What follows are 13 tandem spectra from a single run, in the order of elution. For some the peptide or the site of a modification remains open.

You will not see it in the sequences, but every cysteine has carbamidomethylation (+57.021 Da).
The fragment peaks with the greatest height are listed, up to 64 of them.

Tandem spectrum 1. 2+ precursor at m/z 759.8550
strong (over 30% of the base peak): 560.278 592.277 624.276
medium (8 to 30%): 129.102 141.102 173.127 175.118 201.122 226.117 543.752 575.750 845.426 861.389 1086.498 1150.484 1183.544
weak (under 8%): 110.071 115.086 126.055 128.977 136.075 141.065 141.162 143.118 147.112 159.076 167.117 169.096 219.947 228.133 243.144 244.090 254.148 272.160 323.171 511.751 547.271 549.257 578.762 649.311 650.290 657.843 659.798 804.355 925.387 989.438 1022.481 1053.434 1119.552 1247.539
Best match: SLAPPQGM(+15.99)AM(+15.99)EAQR
Match confidence: firm, 99%
Molecular formula: C61H103N19O22S2 | Backbone bonds with an ion: 7 of 13 | From protein: Glutathione S-transferase (PTTT1_LOCUS6685, A0A8J9X3F9)
Annotated peaks:
ion	m/z
y(11)-64(2+)	592.277
y(11)(2+)	624.276
b(2)	201.122
y(10)-64(2+)	543.752
y(10)(2+)	575.750
y(1)	175.118
y(10)-64	1086.498
a(2)	173.127
y(10)	1150.484
y(8)-64	861.389
y(11)-64	1183.544
y(11)	1247.539
y(8)	925.387
y(12)(2+)	659.798
y(9)-64	989.438
internal PPQ	323.171
y(9)	1053.434
b(3)	272.160
b(3)-18	254.148
y(5)	650.290

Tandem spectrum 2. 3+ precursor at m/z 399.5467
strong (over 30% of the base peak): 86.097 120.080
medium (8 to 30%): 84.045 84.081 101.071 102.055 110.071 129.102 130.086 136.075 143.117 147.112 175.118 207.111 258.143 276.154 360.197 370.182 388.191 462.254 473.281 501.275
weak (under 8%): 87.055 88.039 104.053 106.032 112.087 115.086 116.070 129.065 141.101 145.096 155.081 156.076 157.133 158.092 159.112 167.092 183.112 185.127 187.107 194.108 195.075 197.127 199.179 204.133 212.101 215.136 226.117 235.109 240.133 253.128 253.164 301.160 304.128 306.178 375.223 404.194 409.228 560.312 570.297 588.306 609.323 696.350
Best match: RSGSISFSVEK
Match confidence: firm, 99%
Molecular formula: C51H85N15O18 | Backbone bonds with an ion: 8 of 10 | From protein: Ribosomal eL28/Mak16 domain-containing protein (PTTT1_LOCUS44588, A0A8J9SD54)
Annotated peaks:
ion	m/z
immonium L/I	86.097
immonium F	120.080
b(4)	388.191
y(1)-18	129.102
immonium K-17	84.081
immonium E-18	84.045
a(5)	473.281
y(4)	462.254
y(1)	147.112
y(2)-18	258.143
y(2)	276.154
b(5)	501.275
a(4)	360.197
y(1)-17	130.086
immonium E	102.055
b(4)-18	370.182
y(6)	696.350
internal SV-28	159.112
internal SV	187.107
b(6)-18	570.297
y(5)	609.323
b(6)	588.306
y(3)	375.223
a(6)	560.312
b(3)	301.160
immonium R-17	112.087

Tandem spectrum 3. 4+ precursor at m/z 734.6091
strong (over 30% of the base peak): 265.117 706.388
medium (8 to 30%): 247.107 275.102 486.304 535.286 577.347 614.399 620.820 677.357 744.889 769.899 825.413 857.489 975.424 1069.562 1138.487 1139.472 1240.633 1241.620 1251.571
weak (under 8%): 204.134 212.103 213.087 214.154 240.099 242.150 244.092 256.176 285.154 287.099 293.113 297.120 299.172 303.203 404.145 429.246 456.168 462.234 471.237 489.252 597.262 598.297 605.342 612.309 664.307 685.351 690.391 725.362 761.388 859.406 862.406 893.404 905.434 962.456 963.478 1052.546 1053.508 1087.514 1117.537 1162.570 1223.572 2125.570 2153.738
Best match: EYEATNREYLQGQIGNPDGADKPNKK
Match confidence: good, 90%
Molecular formula: C125H195N37O45 | Backbone bonds with an ion: 8 of 25
Annotated peaks:
ion	m/z
a(2)	265.117
y(10)(2+)	535.286
y(10)	1069.562
y(12)(2+)	620.820
y(8)	857.489
y(4)	486.304
y(12)	1240.633
b(8)-18	975.424
b(2)-18	275.102
y(5)	614.399
y(15)(2+)	769.899
y(13)(2+)	677.357
b(9)-18	1138.487
y(16)-17(2+)	825.413
b(10)-18	1251.571
b(9)-17	1139.472
b(2)	293.113
y(8)(2+)	429.246
y(12)-17(2+)	612.309
internal NP	212.103
b(3)-18	404.145
internal PD	213.087
internal LQ	242.150
internal LQ-28	214.154
y(15)-17(2+)	761.388
y(10)-17	1052.546
internal LQG	299.172
internal YLQG	462.234
internal IGN	285.154
internal DGA	244.092

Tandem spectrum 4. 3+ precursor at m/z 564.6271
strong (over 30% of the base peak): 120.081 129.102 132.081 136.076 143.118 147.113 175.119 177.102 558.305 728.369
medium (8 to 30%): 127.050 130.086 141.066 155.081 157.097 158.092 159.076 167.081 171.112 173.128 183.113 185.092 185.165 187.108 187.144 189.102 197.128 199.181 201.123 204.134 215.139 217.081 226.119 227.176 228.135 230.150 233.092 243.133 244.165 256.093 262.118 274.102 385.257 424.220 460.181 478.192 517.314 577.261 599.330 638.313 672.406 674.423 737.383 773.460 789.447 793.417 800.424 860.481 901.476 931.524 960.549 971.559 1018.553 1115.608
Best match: QRGGSLEVQVDVNYK
Match confidence: good, 90%
Molecular formula: C72H118N22O25 | Backbone bonds with an ion: 6 of 14 | From protein: Rieske domain-containing protein (PTTT1_LOCUS2448, A0A8J9X0V7)
Annotated peaks:
ion	m/z
y(1)-18	129.102
immonium Y	136.076
b(7)	728.369
y(1)	147.113
y(1)-17	130.086
y(3)	424.220
b(6)	599.330
y(5)	638.313
y(6)	737.383

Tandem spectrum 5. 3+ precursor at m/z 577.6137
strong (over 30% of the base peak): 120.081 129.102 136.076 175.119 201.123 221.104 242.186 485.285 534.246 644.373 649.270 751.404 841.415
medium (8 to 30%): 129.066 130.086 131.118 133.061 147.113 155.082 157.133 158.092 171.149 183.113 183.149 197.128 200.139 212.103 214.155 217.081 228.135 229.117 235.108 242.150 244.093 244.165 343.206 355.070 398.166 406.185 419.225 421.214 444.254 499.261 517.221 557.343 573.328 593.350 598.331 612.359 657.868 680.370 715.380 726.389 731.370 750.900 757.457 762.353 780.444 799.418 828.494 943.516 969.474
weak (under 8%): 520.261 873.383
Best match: NLRDVQDQIDQACR
Match confidence: firm, 99%
Molecular formula: C68H115N25O26S | Backbone bonds with an ion: 10 of 13 | From protein: Alanine racemase N-terminal domain-containing protein (PTTT1_LOCUS34005, A0A8J9T0F7)
Annotated peaks:
ion	m/z
y(5)	649.270
y(4)	534.246
y(1)	175.119
b(7)	841.415
b(6)	726.389
y(6)	762.353
b(8)	969.474
b(4)	499.261
b(5)	598.331
y(3)	406.185
y(4)-17	517.221
a(2)	200.139
b(7)(2+)	421.214
y(1)-17	158.092
b(2)	228.135
y(7)-17	873.383
Apparently also in the isolation window: NPDALSITPAR, 2+, precursor 577.81. Ions: b(2) 212.103, y(3) 343.206, b(4) 398.166, y(4) 444.254, y(5) 557.343, y(6) 644.373, y(7) 757.457, y(8) 828.494, y(9) 943.516

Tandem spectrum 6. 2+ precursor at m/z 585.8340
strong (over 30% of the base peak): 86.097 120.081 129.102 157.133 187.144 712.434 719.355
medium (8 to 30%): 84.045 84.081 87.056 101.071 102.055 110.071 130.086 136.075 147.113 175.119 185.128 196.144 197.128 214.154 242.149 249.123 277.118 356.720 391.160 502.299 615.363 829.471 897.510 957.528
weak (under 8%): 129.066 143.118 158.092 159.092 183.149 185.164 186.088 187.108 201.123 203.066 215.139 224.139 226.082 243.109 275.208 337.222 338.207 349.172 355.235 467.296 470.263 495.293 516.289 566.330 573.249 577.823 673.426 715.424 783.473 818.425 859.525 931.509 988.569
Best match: TIQNVVNNIR
Match confidence: good, 90%
Molecular formula: C49H87N17O16 | Backbone bonds with an ion: 4 of 9 | From protein: Glycosyltransferase family 32 protein (PTTT1_LOCUS792, A0A8J9RYQ8)
Annotated peaks:
ion	m/z
immonium L/I	86.097
a(2)	187.144
immonium Q	101.071
immonium Q-17	84.045
y(1)	175.119
y(5)	615.363
b(2)-18	197.128
immonium N	87.056
y(1)-17	158.092
b(2)	215.139
y(4)	516.289
y(8)-17(2+)	470.263

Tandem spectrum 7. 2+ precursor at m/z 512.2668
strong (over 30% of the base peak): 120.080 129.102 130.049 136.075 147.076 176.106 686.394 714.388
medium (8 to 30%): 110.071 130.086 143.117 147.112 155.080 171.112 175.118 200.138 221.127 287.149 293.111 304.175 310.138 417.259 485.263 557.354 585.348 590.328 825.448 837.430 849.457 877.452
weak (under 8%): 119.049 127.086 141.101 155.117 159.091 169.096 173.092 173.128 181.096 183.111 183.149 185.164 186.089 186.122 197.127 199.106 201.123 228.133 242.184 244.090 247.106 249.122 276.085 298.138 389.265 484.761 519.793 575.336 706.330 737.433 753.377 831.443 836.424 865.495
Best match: FRLPAEYQ
Match confidence: good, 95%
Molecular formula: C48H70N12O13 | Backbone bonds with an ion: 5 of 7 | From protein: Signal peptidase complex subunit 3 (PHATR_18533, B5Y4T0)
Annotated peaks:
ion	m/z
b(6)	714.388
immonium Y	136.075
y(1)	147.076
immonium F	120.080
y(1)-17	130.049
a(6)	686.394
a(7)	849.457
b(7)	877.452
y(2)	310.138
b(5)	585.348
b(2)	304.175
b(2)-17	287.149
y(2)-17	293.111
b(3)	417.259
a(5)	557.354
internal PA	169.096
internal PAE	298.138
internal PA-28	141.101
a(3)	389.265

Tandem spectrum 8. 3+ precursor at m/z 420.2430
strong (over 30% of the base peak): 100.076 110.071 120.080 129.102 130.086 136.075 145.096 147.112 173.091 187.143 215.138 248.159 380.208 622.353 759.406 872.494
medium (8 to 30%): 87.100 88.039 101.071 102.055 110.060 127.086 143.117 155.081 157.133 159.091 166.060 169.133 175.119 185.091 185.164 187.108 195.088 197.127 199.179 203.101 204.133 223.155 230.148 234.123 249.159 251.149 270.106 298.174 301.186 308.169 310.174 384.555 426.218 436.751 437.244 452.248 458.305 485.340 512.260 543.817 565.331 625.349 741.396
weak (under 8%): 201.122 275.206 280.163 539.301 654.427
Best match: ATTILHGLGFTK
Match confidence: firm, 99%
Molecular formula: C58H95N15O16 | Backbone bonds with an ion: 8 of 11 | From protein: AAA+ ATPase domain-containing protein (PTTT1_LOCUS1341, A0A8J9X017)
Annotated peaks:
ion	m/z
internal TI-28	187.143
immonium H	110.071
y(1)-18	129.102
y(7)(2+)	380.208
a(2)	145.096
immonium F	120.080
y(6)	622.353
y(7)	759.406
y(1)	147.112
y(1)-17	130.086
internal TI	215.138
b(2)	173.091
y(2)	248.159
y(8)	872.494
y(8)(2+)	436.751
internal LH	251.149
y(4)	452.248
b(2)-18	155.081
internal LHG	308.169
internal TT	203.101
internal LH-28	223.155
y(2)-18	230.148
internal TT-18	185.091
y(5)	565.331
internal TI-18	197.127
y(7)-18	741.396
y(10)(2+)	543.817
internal HG	195.088

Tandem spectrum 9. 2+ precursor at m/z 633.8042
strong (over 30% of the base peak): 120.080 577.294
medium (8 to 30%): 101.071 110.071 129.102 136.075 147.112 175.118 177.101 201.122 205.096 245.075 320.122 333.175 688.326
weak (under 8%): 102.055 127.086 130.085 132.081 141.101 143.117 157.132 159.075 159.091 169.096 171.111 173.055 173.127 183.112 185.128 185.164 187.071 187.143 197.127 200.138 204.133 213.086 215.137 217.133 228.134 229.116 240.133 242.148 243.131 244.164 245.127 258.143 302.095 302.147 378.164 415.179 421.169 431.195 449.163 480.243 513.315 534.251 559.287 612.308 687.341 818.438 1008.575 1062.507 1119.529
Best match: FGDELQPFGEK
Match confidence: firm, 99%
Molecular formula: C58H83N13O19 | Backbone bonds with an ion: 8 of 10 | From protein: Uncharacterized protein (PTTT1_LOCUS2466, A0A8J9X2L6)
Annotated peaks:
ion	m/z
immonium F	120.080
y(5)	577.294
y(1)-18	129.102
y(6)-17	688.326
b(3)	320.122
y(1)	147.112
immonium Q	101.071
a(2)	177.101
y(3)	333.175
b(2)	205.096
internal DE	245.075
internal PF	245.127
y(1)-17	130.085
immonium E	102.055
y(10)	1119.529
y(7)	818.438
internal GDE	302.095
y(6)-18	687.341
internal LQ	242.148
internal PF-28	217.133
y(4)	480.243
internal GD	173.055
internal EL-28	215.137
internal EL	243.131
y(9)	1062.507
y(2)-18	258.143
b(4)	449.163
internal PFG	302.147
internal GE-28	159.075
a(4)	421.169
y(5)-18	559.287
internal GDEL	415.179
internal GE	187.071

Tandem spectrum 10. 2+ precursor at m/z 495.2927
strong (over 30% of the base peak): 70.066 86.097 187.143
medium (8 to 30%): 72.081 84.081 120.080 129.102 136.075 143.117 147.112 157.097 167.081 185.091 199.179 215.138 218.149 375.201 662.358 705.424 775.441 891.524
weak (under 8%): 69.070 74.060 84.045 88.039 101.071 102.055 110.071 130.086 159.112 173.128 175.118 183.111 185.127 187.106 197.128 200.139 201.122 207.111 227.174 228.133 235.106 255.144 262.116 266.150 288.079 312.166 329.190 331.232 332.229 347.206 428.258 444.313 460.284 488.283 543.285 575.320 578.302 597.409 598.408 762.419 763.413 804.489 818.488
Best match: TLISFVGPR
Match confidence: good, 95%
Molecular formula: C46H76N12O12 | Backbone bonds with an ion: 6 of 8 | From protein: proton-translocating NAD(P)(+) transhydrogenase (PHATR_10581, B5Y5A5)
Annotated peaks:
ion	m/z
immonium P	70.066
immonium L/I	86.097
a(2)	187.143
immonium V	72.081
internal VG-28	129.102
immonium F	120.080
internal VG	157.097
y(7)	775.441
y(6)	662.358
b(2)	215.138
internal LI-28	199.179
y(1)	175.118
internal LI	227.174
internal IS	201.122
y(3)-17	312.166
b(2)-18	197.128
a(1)	74.060
y(3)	329.190
internal SF-28	207.111
y(5)	575.320
internal SF	235.106
internal IS-28	173.128
y(4)	428.258
internal IS-18	183.111
y(2)-17	255.144

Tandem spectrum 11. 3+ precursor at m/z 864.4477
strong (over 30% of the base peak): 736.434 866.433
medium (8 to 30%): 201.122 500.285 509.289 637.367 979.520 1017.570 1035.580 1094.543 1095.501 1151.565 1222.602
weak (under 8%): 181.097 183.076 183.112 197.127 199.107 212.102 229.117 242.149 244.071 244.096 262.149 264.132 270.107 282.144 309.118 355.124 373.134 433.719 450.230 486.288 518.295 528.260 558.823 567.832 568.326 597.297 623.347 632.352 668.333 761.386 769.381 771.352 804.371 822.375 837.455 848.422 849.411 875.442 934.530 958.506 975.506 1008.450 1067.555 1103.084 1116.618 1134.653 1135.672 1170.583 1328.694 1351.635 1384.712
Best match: ASEVAALVVTEHGPETAANLQAAVSR
Match confidence: tentative, 60%
Annotated peaks:
ion	m/z
y(14)	1384.712
b(3)-18	270.107
y(21)(2+)	1067.555
y(19)(2+)	975.506
y(15)(2+)	761.386
y(22)(2+)	1103.084
y(2)	262.149

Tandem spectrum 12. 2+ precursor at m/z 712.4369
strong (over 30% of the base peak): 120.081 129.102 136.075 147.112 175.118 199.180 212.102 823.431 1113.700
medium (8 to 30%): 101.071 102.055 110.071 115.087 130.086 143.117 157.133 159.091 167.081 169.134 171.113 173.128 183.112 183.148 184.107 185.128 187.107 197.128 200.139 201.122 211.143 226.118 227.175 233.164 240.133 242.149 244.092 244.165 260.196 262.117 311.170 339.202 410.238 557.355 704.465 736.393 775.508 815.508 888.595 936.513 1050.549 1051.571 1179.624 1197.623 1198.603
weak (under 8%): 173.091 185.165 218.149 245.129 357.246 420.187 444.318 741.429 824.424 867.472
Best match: VPNPQLAFIALLK
Match confidence: firm, 99%
Molecular formula: C69H114N16O16 | Backbone bonds with an ion: 9 of 12 | From protein: sn-1-specific diacylglycerol lipase (PTTT1_LOCUS28193, A0A8J9TPC8)
Annotated peaks:
ion	m/z
immonium F	120.081
y(1)-18	129.102
y(10)	1113.700
y(1)	147.112
y(10)(2+)	557.355
y(7)	775.508
b(2)	197.128
a(2)	169.134
y(1)-17	130.086
y(2)	260.196
y(8)	888.595
b(3)	311.170
internal PQL	339.202
y(6)	704.465
immonium Q	101.071
internal PQLA	410.238
b(8)	867.472
y(4)	444.318

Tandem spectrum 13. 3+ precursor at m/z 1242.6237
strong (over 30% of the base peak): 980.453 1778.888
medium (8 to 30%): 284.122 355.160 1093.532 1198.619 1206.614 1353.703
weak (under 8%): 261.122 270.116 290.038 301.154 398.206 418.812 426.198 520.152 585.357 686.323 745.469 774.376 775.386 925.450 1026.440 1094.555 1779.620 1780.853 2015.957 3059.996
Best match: EWLDAALNEVEGPPIELAPEGAAFLLPSCNSFLR
Match confidence: tentative, 60%
Annotated peaks:
ion	m/z
y(8)	980.453
y(16)	1778.888
y(9)	1093.532
y(11)	1353.703
y(10)	1206.614
internal EGP	284.122
internal APEG	355.160
y(20)-17(2+)	1094.555
b(6)	686.323
internal PEGAA	426.198
y(17)(2+)	925.450

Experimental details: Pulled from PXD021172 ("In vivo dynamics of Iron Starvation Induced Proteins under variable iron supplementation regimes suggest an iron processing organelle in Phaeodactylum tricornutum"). Material from Phaeodactylum tricornutum was analysed. Conditions of this sample: material: cells. Proteins were subjected to digestion with trypsin. MS/MS acquired on Q Exactive Plus.